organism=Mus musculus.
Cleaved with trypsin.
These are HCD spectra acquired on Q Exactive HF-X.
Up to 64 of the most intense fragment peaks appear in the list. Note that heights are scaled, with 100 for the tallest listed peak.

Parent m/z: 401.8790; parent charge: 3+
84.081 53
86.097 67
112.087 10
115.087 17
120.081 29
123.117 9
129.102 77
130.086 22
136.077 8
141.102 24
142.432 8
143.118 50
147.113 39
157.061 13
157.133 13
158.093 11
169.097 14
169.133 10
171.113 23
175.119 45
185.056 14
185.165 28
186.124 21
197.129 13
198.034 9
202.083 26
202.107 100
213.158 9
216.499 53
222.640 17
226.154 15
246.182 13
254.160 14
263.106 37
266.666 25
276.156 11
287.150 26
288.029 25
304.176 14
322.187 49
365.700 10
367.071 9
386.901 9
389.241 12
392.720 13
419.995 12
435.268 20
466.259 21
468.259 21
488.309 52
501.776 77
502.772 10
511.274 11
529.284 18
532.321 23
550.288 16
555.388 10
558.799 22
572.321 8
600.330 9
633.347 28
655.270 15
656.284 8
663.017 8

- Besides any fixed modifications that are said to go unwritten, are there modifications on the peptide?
  No reportable modification.

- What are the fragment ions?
  175.119 = y1 +R, 322.187 = y2 +F, 435.268 = y3 +L, 532.321 = y4 +P, 266.666 = y4²⁺, 466.259 = y7²⁺ +ERN, 501.776 = y8²⁺ +A, 558.799 = y9²⁺ +N, 202.083 = b2 +SN, 158.093 = y1-NH3, 304.176 = y2-H2O, 550.288 = y9-NH3²⁺, 185.056 = b2-NH3, 86.097 = L/I immonium, 112.087 = R-NH3 immonium, 120.081 = F immonium

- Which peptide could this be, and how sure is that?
  SNAERNPLFR - 0.99